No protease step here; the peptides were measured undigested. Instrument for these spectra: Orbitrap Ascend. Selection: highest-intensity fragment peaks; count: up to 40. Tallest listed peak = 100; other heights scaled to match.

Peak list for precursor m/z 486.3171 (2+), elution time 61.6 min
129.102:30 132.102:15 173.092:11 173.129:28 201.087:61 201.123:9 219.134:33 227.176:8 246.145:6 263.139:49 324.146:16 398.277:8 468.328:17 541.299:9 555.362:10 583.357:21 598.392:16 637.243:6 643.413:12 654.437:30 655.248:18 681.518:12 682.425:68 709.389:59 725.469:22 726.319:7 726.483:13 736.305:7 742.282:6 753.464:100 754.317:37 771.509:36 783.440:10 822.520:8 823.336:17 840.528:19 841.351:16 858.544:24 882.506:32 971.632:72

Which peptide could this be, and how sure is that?
1. SLKGLVKNI	99%

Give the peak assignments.
132.102 is y1, 173.129 is a2, 201.123 is b2, 246.145 is y2, 598.392 is b6, 643.413 is y6, 726.483 is b7, 771.509 is y7, 822.520 is b8-H2O, 840.528 is b8

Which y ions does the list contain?
y1, y2, y6 and y7.

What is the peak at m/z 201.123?
m/z 201.123 = b2; the first 2 residues (SL), charge 1+.